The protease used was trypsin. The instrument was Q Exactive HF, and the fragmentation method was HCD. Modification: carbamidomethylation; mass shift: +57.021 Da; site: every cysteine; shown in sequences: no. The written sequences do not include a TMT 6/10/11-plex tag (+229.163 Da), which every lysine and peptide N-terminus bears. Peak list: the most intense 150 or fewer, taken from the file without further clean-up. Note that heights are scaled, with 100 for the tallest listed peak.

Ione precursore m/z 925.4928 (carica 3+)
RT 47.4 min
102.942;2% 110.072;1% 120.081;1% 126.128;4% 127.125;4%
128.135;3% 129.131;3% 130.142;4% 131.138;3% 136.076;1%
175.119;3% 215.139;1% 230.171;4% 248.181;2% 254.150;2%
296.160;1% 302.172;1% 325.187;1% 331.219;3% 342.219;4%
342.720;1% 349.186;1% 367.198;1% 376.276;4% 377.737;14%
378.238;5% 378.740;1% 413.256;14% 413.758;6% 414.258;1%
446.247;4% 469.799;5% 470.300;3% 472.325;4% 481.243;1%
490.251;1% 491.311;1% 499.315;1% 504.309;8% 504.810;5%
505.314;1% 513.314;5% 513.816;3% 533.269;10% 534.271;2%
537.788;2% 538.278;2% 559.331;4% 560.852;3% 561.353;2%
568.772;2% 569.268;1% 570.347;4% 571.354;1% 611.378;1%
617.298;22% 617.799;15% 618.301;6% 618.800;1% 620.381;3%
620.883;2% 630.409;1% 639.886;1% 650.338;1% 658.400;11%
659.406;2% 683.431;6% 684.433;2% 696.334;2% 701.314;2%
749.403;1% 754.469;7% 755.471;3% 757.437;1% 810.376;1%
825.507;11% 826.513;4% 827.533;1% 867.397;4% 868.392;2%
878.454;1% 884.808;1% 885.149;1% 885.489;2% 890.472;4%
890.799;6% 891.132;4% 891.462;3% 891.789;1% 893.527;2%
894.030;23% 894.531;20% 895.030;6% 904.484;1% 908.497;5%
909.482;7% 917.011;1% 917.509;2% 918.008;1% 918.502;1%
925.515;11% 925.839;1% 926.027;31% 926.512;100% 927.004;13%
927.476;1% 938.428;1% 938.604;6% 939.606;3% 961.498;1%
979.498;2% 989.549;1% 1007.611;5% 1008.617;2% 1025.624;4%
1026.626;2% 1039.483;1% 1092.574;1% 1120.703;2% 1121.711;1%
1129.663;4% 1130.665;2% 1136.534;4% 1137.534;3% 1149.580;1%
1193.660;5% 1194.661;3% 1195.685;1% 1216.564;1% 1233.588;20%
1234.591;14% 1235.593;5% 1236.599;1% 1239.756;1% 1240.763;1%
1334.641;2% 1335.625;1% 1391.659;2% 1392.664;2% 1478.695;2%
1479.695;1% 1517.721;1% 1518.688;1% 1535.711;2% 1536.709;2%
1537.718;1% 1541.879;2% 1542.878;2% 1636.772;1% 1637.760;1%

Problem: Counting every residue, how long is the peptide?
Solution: Peptide length = 27 residues.

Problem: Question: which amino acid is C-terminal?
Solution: Arginine [R].

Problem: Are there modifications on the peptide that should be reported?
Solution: No, there is none to report.

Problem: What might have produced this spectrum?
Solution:
  TPAALAALSLTGSGTPPTAGNYPSSSR: 99%

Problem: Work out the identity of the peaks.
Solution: reporter ion 126.13, reporter ion 127.13, reporter ion 128.14, reporter ion 129.13, reporter ion 130.14, reporter ion 131.14, Imm-Y 136.08, y1 175.12, int. LT 215.14, cleaved tag 230.17, int. TPP 296.16, int. SLT 302.17, b1 331.22, y3 349.19, int. PPTA 367.20, y5 533.27, y5 isotope 534.27, y11++ 568.77, y11++ isotope 569.27, b4 570.35, b4 isotope 571.35, y12++ 617.30, y12++ isotope 617.80, y12++ 2nd isotope 618.30, y12++ 3rd isotope 618.80, b5 683.43, b5 isotope 684.43, y6 696.33, b6 754.47, b6 isotope 755.47, y7 810.38, b7 825.51, b7 isotope 826.51, y8 867.40, y9 938.43, b9-H2O 1007.61, b9-H2O isotope 1008.62, b9 1025.62, b9 isotope 1026.63, y10 1039.48, b10-H2O 1120.70, b10-H2O isotope 1121.71, y11 1136.53, y11 isotope 1137.53, y12-NH3 1216.56, y12 1233.59, y12 isotope 1234.59, y12 2nd isotope 1235.59, y12 3rd isotope 1236.60, b11 1239.76, b11 isotope 1240.76, y13 1334.64, y14 1391.66, y14 isotope 1392.66, y15 1478.70, y15 isotope 1479.70, y16-NH3 1518.69, y16 1535.71, y16 isotope 1536.71, y16 2nd isotope 1537.72, b15 1541.88, b15 isotope 1542.88, y17 1636.77

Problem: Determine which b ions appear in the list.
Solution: b1, b4, b5, b6, b7, b9, b11 and b15.